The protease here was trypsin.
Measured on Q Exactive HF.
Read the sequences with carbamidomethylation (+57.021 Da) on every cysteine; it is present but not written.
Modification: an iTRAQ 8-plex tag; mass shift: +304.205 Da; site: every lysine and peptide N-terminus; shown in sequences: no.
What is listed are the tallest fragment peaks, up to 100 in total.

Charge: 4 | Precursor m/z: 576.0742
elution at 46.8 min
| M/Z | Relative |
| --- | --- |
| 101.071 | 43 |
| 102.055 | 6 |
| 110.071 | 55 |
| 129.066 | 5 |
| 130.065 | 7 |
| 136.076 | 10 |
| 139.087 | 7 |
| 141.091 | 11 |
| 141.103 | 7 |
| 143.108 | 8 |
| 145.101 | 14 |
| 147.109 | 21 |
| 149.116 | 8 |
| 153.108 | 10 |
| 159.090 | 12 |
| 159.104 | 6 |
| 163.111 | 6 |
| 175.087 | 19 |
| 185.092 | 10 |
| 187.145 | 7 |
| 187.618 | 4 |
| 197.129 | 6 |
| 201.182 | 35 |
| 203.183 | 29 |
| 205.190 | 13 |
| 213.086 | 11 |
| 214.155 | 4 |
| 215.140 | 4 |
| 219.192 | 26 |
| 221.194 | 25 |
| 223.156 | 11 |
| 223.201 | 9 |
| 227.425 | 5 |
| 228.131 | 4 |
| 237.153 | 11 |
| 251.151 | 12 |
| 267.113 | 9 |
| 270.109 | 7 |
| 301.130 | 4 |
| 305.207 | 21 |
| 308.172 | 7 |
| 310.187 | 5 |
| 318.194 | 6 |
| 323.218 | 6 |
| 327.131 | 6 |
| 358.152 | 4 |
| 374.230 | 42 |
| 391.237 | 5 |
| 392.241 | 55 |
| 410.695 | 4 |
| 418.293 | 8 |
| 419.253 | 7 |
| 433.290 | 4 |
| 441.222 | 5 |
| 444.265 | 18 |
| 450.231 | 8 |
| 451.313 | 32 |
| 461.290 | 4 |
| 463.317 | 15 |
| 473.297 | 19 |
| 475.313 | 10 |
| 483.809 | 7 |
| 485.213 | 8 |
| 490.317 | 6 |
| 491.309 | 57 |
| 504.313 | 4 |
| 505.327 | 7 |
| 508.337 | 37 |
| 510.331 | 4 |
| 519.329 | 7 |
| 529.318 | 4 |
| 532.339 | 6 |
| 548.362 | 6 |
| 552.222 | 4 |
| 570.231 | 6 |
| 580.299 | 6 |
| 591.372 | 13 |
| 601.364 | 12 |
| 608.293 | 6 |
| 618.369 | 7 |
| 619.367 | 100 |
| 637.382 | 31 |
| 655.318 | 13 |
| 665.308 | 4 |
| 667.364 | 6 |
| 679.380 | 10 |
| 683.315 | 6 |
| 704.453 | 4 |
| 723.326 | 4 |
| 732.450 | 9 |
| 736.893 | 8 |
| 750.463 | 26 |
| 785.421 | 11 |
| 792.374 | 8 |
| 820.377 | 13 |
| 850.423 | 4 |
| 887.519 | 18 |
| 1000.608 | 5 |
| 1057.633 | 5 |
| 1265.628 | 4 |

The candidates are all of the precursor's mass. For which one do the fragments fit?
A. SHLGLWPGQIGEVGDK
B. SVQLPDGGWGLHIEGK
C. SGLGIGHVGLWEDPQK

Option B.

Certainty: confident
Peak labels: Q immonium at 101.071 | E immonium at 102.055 | H immonium at 110.071 | W immonium at 159.090 | int(PD-CO) at 185.092 | int(PD) at 213.086 | int(LH-CO) at 223.156 | int(LH) at 251.151 | int(PDG) at 270.109 | int(GGW) at 301.130 | int(GLH) at 308.172 | y(3)-H2O 2+ at 310.187 | int(PDGG) at 327.131 | int(GGWG) at 358.152 | b(1) at 392.241 | y(5) 2+ at 444.265 | y(1) at 451.313 | a(2) at 463.317 | b(2)-H2O at 473.297 | b(2) at 491.309 | y(2) at 508.337 | y(7) 2+ at 529.318 | int(PDGGWG) at 570.231 | a(3) at 591.372 | b(3)-H2O at 601.364 | b(3) at 619.367 | y(3) at 637.382 | y(10) 2+ at 679.380 | b(4) at 732.450 | y(11) 2+ at 736.893 | y(4) at 750.463 | y(12) 2+ at 785.421 | y(5) at 887.519 | y(6) at 1000.608 | y(7) at 1057.633